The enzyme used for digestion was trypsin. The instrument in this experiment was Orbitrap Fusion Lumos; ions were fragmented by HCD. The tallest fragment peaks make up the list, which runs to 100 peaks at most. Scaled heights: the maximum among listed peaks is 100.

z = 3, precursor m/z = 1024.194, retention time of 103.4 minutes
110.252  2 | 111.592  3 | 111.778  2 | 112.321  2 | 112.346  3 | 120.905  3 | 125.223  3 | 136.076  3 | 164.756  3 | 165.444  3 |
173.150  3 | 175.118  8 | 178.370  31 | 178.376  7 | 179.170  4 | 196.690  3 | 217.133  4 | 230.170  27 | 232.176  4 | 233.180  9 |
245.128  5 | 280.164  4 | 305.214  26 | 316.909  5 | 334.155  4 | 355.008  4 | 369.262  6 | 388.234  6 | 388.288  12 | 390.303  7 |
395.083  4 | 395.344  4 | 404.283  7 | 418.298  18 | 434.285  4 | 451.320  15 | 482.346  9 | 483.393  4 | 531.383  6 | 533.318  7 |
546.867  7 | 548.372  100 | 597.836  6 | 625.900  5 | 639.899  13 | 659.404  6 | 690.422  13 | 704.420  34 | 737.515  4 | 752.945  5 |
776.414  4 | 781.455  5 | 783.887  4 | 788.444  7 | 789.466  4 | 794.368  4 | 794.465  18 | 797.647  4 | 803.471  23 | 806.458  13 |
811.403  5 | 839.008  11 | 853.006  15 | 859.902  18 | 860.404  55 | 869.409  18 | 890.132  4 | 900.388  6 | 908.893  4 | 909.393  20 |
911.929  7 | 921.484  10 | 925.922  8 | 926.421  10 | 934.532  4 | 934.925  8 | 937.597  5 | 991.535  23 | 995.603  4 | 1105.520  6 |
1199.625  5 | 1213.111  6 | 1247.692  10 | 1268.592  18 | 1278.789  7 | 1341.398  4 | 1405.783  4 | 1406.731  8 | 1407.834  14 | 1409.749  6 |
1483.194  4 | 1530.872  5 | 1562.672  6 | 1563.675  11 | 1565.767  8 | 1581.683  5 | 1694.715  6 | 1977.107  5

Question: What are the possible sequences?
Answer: [TMTpro]-LLK[TMTpro]EGEEPTVYS[Phospho]DDEEPK[TMTpro]
Confidence: 99%
Lower-ranked matches: nothing close

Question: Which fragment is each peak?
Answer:
m/z 136.076: imm. Y
m/z 305.214: cleaved tag
m/z 390.303: a1
m/z 418.298: b1
m/z 451.320: y1
m/z 482.346: b3^2
m/z 531.383: b2
m/z 546.867: b4^2
m/z 548.372: y2
m/z 639.899: b6^2
m/z 659.404: y3-H2O
m/z 704.420: b7^2
m/z 752.945: b8^2
m/z 788.444: y4-H2O
m/z 794.465: b9-H2O^2
m/z 803.471: b9^2
m/z 806.458: y4
m/z 853.006: b10^2
m/z 921.484: y5
m/z 934.532: b11^2
m/z 991.535: parent-H3PO4^3
m/z 1213.111: b16-H3PO4^2
m/z 1268.592: y8-H3PO4
m/z 1278.789: b6
m/z 1407.834: b7
m/z 1565.767: y11-H3PO4

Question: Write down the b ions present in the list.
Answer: b1, b2, b3, b4, b6, b7, b8, b9, b10 and b11.

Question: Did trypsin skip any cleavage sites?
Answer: Uncut after K3; total 1.

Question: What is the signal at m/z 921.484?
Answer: Ion: y5. m/z: 921.484. Corresponds to the last 5 residues (DEEPK), charge 1+.